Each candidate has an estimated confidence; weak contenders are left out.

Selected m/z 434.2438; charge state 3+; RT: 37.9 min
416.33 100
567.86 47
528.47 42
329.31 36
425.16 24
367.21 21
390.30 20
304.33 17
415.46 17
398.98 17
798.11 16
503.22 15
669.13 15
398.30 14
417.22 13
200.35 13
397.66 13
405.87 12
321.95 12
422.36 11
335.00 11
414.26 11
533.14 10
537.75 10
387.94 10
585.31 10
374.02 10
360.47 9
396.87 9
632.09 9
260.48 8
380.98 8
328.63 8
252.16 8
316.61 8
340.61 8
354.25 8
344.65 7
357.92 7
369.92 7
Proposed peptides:
1) LIDLLTEAQER [95%]
Theoretical neutral mass: 1299.7034 Da; Precursor mass error: +4.7 ppm; Backbone bonds with an ion: 4 of 10; Precursor neutral mass: 1299.710 Da; Stretches of unproven order: D3-L5, A8-R11
Fragment matches: 252.16 (y4^2); 316.61 (y5^2); 335.00 (b6^2); 367.21 (y6^2); 503.22 (y4); 537.75 (y9^2); 632.09 (y5); 669.13 (b6)

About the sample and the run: Protease: trypsin. For these measurements the instrument was LTQ Orbitrap and fragmentation was done by CID. Fragments were measured at unit resolution, so match them within 0.5 m/z.